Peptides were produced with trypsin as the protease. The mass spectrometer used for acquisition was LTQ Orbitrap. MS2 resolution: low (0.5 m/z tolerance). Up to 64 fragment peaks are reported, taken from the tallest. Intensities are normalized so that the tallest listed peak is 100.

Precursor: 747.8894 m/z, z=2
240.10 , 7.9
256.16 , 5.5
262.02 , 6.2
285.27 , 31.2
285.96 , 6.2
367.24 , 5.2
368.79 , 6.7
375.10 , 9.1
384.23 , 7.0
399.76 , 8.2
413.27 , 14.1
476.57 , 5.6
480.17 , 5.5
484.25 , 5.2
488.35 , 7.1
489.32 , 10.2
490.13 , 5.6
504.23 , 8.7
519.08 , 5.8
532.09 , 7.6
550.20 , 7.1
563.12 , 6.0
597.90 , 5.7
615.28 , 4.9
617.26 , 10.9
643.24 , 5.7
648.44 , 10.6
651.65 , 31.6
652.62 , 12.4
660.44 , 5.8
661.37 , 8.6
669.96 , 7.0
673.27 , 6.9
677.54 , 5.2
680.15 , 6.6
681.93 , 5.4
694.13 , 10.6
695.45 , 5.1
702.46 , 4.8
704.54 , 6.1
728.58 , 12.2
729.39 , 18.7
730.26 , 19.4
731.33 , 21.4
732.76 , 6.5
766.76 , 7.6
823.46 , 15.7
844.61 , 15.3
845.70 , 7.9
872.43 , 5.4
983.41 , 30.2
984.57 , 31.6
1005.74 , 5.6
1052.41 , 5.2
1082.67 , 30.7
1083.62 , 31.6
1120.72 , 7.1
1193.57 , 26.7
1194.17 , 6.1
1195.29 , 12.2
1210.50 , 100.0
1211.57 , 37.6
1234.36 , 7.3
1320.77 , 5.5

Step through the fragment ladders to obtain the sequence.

The precursor appears at m/z 747.8894 with charge 2+; its neutral mass is 1493.764 Da.

y series, C-terminal end first, starting from the mass of water plus a proton (19.018):
y2 262.02: +243.00 = a gap consistent with D + K/Q, or E + N, or G + W, or R + S
y3 375.10: +113.08 = L/I
y4 488.35: +113.25 = L/I
y5 651.65: +163.30 = Y
y7 823.46: +171.81 = a gap consistent with A + T, or D + G
y8 983.41: +159.95 = C(+57.02)
y9 1082.67: +99.26 = V
y10 1210.50: +127.83 = K/Q
Between the last y ion and the whole peptide (MH+): 284.27 = a gap consistent with F + H, or H + M(+15.99), or K/Q + R

b ions in order from the N-terminus, measured from a proton (1.007):
b2 285.27: +284.26 = a gap consistent with F + H, or H + M(+15.99), or K/Q + R
b3 413.27: +128.00 = K/Q
b? 729.39: +316.12 = a gap consistent with C(+57.02) + R
b? 844.61: +115.22 = D
b? 1120.72: +276.11 = a gap consistent with E + F, or E + M(+15.99), or L/I + Y
From the end of the b ladder to the whole peptide (MH+, less water): 356.04 = a gap (residues unknown)

b 729.39 plus y 823.46 differs from the neutral mass plus two protons by 57.07 = G

These singly charged ions give only part of the sequence: [gap 284.26](K/Q)VC(cam)GDYLL[gap 243.00]. L is written for L/I.

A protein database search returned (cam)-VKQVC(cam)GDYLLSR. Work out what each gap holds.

The gap of 284.26 is (cam)-VK, calculated 284.185.
The gap of 243.00 is SR, calculated 243.133.
Calculated mass 1493.766 Da; observed 1493.764 Da.

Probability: 0.85
Explained peaks: y2 (262.02), b2 (285.27), y3 (375.10), b3 (413.27), a4 (484.25), y4 (488.35), b8²⁺ (504.23), b10²⁺ (617.26), y5 (651.65), y5 M+1 (652.62), y11²⁺ (669.96), b6 (729.39), y7 (823.46), b7 (844.61), b7 M+1 (845.70), y8 (983.41), y9 (1082.67), b9 (1120.72), y10-NH3 (1193.57), y10 (1210.50), y10 M+1 (1211.57)